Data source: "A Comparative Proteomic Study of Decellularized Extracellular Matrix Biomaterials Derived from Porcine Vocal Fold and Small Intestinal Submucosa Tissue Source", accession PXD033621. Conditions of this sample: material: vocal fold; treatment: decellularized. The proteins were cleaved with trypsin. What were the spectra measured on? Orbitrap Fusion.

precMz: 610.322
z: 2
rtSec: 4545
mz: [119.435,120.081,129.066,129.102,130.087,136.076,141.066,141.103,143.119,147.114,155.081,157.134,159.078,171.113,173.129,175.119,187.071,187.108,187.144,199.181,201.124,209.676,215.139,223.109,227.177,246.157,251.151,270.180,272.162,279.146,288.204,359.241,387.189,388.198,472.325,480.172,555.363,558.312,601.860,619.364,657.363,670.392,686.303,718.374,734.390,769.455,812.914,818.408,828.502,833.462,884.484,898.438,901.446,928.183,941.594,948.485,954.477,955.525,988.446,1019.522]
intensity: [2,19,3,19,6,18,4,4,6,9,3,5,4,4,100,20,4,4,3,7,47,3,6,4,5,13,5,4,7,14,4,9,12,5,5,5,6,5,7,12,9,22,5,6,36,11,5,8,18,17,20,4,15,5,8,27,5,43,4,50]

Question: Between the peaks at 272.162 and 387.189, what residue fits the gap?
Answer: The gap is 115.027, which matches aspartate (D), residue mass 115.027.

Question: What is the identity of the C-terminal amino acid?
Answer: Residue: arginine (R).

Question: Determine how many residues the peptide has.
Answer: Residue count: 11.

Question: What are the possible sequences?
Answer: SLADVDM(ox)ILAR
P(correct): 0.99

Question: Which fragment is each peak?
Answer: a2 = 173.129; y9 = 1019.522; b2 = 201.124; y9-64 = 955.525; y6 = 734.390; y8 = 948.485; y6-64 = 670.392; y1 = 175.119; y8-64 = 884.484; y7 = 833.462; y2 = 246.157; b4 = 387.189; y5 = 619.364; y7-64 = 769.455; y3 = 359.241; int(IL-28) = 199.181; b3 = 272.162; y5-64 = 555.363; int(IL) = 227.177; y4 = 472.325; int(AD-28) = 159.078; int(AD) = 187.071

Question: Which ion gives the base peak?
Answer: Identity of m/z 173.129: a2 - the first 2 residues (SL), charge 1+, minus CO.

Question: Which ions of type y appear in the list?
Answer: y1, y2, y3, y4, y5, y6, y7, y8 and y9.

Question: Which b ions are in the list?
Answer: b2, b3 and b4.

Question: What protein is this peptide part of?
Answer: Laminin subunit beta-2 (LAMB2, A0A8D0Q8X1), residues 1653 to 1663; the same sequence is also encoded elsewhere (other genes: 9).